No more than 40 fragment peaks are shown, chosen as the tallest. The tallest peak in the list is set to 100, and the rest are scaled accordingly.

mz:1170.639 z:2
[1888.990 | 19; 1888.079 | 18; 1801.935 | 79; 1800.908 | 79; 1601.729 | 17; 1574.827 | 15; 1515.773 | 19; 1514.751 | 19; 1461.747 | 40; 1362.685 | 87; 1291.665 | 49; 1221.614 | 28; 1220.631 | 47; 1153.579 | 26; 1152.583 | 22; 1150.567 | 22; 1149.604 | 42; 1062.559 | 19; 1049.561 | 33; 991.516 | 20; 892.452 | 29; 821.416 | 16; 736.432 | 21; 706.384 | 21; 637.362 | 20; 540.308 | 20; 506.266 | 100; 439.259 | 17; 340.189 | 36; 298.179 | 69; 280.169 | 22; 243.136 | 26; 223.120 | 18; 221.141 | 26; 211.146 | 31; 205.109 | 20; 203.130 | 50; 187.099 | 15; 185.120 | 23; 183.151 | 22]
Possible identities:
* IEPLSPELVAAASAVADSLPFDK: high, 99%
Molecular formula: C106H170N24O35; Calculated monoisotopic mass: 2339.2260 Da; Matched intensity: 56%; Bonds covered: 14 of 22; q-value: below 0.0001; From protein: Small ribosomal subunit protein mS31 (MRPS31, Q92665); Location: 148-170; Species: Homo sapiens; Residues the ladder does not order: I1-E2, L4-S5, E7-V9, S18-L19, P20-K23
Assignments:
  506.266 y4
  1362.685 y14
  298.179 internal-PLS
  1291.665 y13
  1220.631 y12
  1149.604 y11
  340.189 b3
  1049.561 y21^2+
  211.146 internal-PL
  892.452 y8
  243.136 b2
  280.169 internal-PLS-18
  183.151 internal-PL-28
  706.384 y6
  637.362 b6
  540.308 b5
  991.516 y9
  1062.559 y10
  439.259 internal-PELV
  821.416 y7

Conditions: Source organism: Homo sapiens. Recorded for this sample: strain: HK-2; material: cells. Proteins were subjected to digestion with trypsin. The instrument was Q Exactive, and the fragmentation method was HCD.